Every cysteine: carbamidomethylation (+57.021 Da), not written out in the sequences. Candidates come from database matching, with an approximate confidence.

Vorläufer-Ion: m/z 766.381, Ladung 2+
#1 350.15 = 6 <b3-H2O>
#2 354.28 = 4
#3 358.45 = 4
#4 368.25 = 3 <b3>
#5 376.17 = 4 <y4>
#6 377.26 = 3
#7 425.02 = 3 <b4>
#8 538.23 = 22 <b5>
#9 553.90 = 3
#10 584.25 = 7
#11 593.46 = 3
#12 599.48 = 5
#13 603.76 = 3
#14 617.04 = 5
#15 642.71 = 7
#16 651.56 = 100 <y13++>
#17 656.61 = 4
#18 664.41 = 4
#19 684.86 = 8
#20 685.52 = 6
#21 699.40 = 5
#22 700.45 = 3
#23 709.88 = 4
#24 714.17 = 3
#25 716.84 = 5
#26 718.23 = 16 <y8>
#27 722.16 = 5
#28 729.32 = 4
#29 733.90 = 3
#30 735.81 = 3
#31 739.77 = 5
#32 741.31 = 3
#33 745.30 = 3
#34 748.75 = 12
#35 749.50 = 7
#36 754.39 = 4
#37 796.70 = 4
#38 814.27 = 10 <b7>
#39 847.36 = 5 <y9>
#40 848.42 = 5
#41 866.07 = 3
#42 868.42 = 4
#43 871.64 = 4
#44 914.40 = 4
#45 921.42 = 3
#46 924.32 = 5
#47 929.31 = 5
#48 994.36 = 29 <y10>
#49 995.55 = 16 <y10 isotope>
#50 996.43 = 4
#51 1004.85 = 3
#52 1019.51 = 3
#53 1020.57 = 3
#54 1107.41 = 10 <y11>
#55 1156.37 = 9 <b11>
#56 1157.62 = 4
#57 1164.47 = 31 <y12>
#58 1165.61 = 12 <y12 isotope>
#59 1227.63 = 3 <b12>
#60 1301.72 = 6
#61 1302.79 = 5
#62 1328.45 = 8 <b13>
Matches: {"VMHGIFEGGLDATGK": "secure"}
Modifications: none
Calculated mass: 1530.7501 Da
Intensity explained: 59%
Cleavages seen: 9 of 14
Taxon: Oryza sativa
Measured neutral mass: 1530.747 Da
Order not shown by the fragments: V1-M2, G8-D11, G14-K15

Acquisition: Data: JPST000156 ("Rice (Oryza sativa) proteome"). The biological material was derived from Oryza sativa. Sample details: material: undifferentiated cultured cells; extract: tryptic digest. Protein digestion was performed with trypsin. The measurements were made on LTQ Orbitrap. Fragment tolerance: 0.5 m/z.